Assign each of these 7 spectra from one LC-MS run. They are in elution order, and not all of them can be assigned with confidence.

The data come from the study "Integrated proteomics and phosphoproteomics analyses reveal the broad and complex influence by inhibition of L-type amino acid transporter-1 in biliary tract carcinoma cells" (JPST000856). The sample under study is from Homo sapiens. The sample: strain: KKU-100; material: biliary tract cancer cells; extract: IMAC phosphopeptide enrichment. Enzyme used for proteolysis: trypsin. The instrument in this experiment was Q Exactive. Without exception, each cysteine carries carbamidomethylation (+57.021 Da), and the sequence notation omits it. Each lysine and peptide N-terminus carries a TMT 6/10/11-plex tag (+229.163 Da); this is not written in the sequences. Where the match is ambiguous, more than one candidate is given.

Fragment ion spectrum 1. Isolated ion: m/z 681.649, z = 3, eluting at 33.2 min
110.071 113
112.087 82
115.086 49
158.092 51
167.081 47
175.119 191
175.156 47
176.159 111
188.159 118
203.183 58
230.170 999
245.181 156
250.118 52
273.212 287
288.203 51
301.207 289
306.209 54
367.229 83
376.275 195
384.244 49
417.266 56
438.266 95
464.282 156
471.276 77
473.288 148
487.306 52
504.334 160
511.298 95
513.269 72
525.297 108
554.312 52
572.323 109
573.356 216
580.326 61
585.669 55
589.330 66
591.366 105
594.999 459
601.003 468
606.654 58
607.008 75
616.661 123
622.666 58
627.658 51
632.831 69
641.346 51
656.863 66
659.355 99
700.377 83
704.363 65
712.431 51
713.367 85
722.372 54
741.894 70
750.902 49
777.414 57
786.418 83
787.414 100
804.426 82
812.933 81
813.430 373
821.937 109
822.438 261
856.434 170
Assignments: 112.087: imm(R-NH3) | 230.170: tag ion | 273.212: a1 | 301.207: b1 | 376.275: y1 | 384.244: b2-CH4SO | 464.282: y6-H3PO4^2+ | 471.276: b3-CH4SO | 487.306: y2-NH3 | 504.334: y2 | 513.269: y6^2+ | 572.323: b4-CH4SO | 573.356: y3-H2O | 591.366: y3 | 659.355: b5-CH4SO | 787.414: b6-CH4SO
Peptide: AM[Oxidation]STSQS[Phospho]PT[Phospho]RSQK - very weak; alternatively AM[Oxidation]STSQS[Phospho]PTRS[Phospho]QK - very weak; alternatively AM[Oxidation]S[Phospho]TSQSPT[Phospho]RSQK - very weak; alternatively AM[Oxidation]STS[Phospho]QSPT[Phospho]RSQK - very weak
Localization is not certain.

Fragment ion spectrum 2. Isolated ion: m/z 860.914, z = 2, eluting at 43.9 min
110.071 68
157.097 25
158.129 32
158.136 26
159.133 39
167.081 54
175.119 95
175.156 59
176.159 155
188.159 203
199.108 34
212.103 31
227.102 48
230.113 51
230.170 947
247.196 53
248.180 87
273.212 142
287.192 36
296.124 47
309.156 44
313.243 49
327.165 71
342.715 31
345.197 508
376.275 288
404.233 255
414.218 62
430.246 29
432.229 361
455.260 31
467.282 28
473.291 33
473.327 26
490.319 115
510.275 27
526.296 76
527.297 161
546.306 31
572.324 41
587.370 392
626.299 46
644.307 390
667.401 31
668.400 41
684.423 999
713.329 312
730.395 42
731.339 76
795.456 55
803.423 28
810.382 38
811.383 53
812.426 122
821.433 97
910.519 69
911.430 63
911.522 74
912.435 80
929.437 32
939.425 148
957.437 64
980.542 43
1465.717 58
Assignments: 199.108: PE-CO internal | 212.103: PN internal | 227.102: PE internal | 230.170: tag ion | 309.156: PPN internal | 345.197: b1 | 376.275: y1 | 404.233: a2 | 414.218: b2-H2O | 432.229: b2 | 473.291: y2-NH3 | 490.319: y2 | 587.370: y3 | 626.299: b4-H2O | 644.307: b4 | 667.401: y4-NH3 | 684.423: y4 | 713.329: b5-H3PO4 | 795.456: y5-H2O | 810.382: b6-H3PO4 | 910.519: y6 | 911.522: y6 isotope | 939.425: b7-H3PO4
Peptide: DSPDS[Phospho]PEPPNK - very strong

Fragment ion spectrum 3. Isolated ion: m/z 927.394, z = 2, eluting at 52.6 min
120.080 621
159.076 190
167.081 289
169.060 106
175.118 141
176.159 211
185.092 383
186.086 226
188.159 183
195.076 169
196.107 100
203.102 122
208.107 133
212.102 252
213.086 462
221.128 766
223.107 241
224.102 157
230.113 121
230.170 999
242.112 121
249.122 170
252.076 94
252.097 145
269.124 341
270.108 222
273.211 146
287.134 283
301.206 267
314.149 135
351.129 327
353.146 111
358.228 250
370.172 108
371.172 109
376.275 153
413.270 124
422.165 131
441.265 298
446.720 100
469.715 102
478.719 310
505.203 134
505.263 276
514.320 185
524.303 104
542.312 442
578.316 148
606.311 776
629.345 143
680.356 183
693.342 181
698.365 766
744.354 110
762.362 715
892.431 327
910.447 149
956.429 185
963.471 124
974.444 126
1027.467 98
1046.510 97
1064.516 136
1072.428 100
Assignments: 120.080: imm(F) | 223.107: y2 | 230.170: tag ion | 269.124: TGQ-H2O internal | 273.211: a1 | 287.134: TGQ internal | 301.206: b1 | 358.228: b2 | 441.265: b3-CH4SO | 505.263: b3 | 542.312: b4-CH4SO | 578.316: a4 | 606.311: b4 | 629.345: b5-CH4SO | 693.342: b5 | 762.362: b6-H3PO4 | 974.444: b8-H3PO4 | 1072.428: b8
Peptide: AGM[Oxidation]TSS[Phospho]PDATTGQTFG - very strong

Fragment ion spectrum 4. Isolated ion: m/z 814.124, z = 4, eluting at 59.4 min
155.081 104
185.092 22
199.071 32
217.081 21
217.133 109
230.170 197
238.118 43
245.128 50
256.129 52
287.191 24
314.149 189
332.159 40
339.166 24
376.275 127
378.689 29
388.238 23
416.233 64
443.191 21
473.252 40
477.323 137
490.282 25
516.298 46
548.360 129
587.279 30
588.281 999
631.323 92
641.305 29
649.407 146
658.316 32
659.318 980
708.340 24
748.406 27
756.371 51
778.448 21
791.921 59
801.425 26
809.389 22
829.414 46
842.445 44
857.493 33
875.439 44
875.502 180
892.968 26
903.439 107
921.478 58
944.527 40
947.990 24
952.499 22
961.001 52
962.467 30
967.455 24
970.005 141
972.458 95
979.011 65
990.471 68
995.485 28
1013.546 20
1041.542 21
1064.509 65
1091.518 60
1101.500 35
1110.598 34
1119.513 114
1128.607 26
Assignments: 155.081: PG internal | 185.092: PS internal | 199.071: SE-H2O internal | 217.081: SE internal | 217.133: PF-CO internal | 230.170: tag ion | 238.118: PGT-H2O internal | 245.128: PF internal | 256.129: PGT internal | 287.191: b1 | 314.149: PFS-H2O internal | 332.159: PFS internal | 376.275: y1 | 388.238: a2 | 416.233: b2 | 473.252: b3 | 477.323: y2 | 548.360: y3 | 588.281: b4 | 631.323: a5 | 641.305: b5-H2O | 649.407: y4 | 659.318: b5 | 756.371: b6 | 778.448: y5 | 857.493: y6-H2O | 875.439: a7 | 875.502: y6 | 903.439: b7 | 944.527: y7-H3PO4 | 972.458: b8-H2O | 990.471: b8 | 1091.518: a9 | 1101.500: b9-H2O | 1119.513: b9 | 1128.607: y9-H3PO4
Peptide: GEGDAPFSEPGTTS[Phospho]TQRPSS[Phospho]PETATK - very weak; alternatively GEGDAPFSEPGTT[Phospho]STQRPSS[Phospho]PETATK - very weak; alternatively GEGDAPFSEPGTTST[Phospho]QRPSS[Phospho]PETATK - very weak; alternatively GEGDAPFSEPGT[Phospho]TSTQRPSS[Phospho]PETATK - very weak
Localization is not certain.

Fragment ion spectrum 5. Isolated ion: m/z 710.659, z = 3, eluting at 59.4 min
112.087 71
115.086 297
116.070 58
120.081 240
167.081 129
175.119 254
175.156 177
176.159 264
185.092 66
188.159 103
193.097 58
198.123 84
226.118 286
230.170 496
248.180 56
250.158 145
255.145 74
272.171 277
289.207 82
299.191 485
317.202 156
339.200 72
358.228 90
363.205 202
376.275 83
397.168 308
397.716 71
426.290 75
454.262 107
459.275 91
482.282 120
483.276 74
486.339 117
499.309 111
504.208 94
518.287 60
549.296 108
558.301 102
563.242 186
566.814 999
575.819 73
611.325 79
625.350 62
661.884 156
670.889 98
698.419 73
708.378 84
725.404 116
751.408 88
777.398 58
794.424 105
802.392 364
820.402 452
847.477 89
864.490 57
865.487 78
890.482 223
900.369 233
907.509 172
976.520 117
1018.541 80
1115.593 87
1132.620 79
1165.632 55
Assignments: 112.087: imm(R-NH3) | 120.081: imm(F) | 167.081: PS-H2O internal | 175.119: y1 | 185.092: PS internal | 198.123: PQ-CO internal | 226.118: PQ internal | 230.170: tag ion | 250.158: y4^2+ | 255.145: y2-NH3 | 272.171: y2 | 339.200: PQL internal | 363.205: y6^2+ | 397.168: b1 | 397.716: y7-H3PO4^2+ | 454.262: y8-H3PO4^2+ | 482.282: y4-NH3 | 483.276: b3-H3PO4 | 499.309: y4 | 504.208: PSFGD internal | 518.287: y9-H3PO4^2+ | 563.242: b3-H2O | 566.814: y10-H3PO4^2+ | 611.325: y5-NH3 | 708.378: y6-NH3 | 725.404: y6 | 794.424: y7-H3PO4 | 802.392: b6-H3PO4 | 900.369: b6 | 907.509: y8-H3PO4 | 1132.620: y10-H3PO4
Peptide: S[Phospho]PSFGDPQLS[Phospho]PEARPR - strong; alternatively SPS[Phospho]FGDPQLS[Phospho]PEARPR - very weak
Localization is not certain.

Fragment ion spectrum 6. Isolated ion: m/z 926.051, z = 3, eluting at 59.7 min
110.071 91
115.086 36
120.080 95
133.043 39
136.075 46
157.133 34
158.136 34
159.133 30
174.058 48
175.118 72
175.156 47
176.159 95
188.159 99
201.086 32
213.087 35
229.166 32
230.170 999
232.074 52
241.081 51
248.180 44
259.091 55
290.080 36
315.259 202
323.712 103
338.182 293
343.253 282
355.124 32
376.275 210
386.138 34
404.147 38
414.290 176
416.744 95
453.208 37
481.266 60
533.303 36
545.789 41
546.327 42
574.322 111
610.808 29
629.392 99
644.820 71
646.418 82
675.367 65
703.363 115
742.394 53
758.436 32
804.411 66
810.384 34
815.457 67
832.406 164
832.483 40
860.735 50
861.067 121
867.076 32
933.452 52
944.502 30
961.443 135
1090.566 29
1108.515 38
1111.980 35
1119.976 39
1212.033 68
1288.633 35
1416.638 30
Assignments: 120.080: imm(F) | 133.043: imm(C(cam)) | 230.170: tag ion | 232.074: AC internal | 241.081: EE-H2O internal | 259.091: EE internal | 290.080: CE internal | 315.259: a1 | 323.712: y4^2+ | 343.253: b1 | 376.275: y1 | 414.290: b2 | 416.744: y6^2+ | 481.266: y7^2+ | 545.789: y8^2+ | 546.327: a3 | 574.322: b3 | 629.392: y4-NH3 | 644.820: y10-H3PO4^2+ | 646.418: y4 | 675.367: a4 | 703.363: b4 | 758.436: y5-NH3 | 804.411: a5 | 815.457: y6-NH3 | 832.406: b5 | 832.483: y6 | 933.452: a6 | 944.502: y7-NH3 | 961.443: b6 | 1090.566: y8 | 1108.515: b7 | 1288.633: y10-H3PO4
Peptide: IACEEEFS[Phospho]DS[Phospho]EEEGEGGRK - very strong

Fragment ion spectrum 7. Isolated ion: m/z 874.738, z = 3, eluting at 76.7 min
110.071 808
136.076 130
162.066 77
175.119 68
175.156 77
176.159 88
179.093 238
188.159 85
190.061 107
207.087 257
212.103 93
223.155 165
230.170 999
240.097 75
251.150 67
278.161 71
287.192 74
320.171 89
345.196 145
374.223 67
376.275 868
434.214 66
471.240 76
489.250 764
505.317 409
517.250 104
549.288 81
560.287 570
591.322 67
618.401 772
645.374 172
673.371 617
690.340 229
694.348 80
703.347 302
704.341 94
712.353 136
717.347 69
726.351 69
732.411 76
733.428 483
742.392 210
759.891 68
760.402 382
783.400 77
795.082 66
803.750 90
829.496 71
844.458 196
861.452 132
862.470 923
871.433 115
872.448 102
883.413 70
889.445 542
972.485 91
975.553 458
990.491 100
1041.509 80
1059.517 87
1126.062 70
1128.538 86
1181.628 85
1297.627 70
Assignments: 110.071: imm(H) | 223.155: HI-CO internal | 230.170: tag ion | 251.150: HI internal | 287.192: b1 | 374.223: b2 | 376.275: y1 | 471.240: b3-H2O | 489.250: b3 | 505.317: y2 | 560.287: b4 | 591.322: y8-H3PO4^2+ | 618.401: y3 | 645.374: a5 | 673.371: b5 | 732.411: a6 | 733.428: y4 | 742.392: b6-H2O | 760.402: b6 | 844.458: y5-H2O | 861.452: a7 | 862.470: y5 | 871.433: b7-H2O | 889.445: b7 | 972.485: b8-H2O | 975.553: y6 | 990.491: b8 | 1059.517: b9-H3PO4 | 1181.628: y8-H3PO4
Peptide: GSDALSETS[Phospho]SVS[Phospho]HIEDLEK - weak; alternatively GSDALSETSS[Phospho]VS[Phospho]HIEDLEK - weak
Localization is not certain.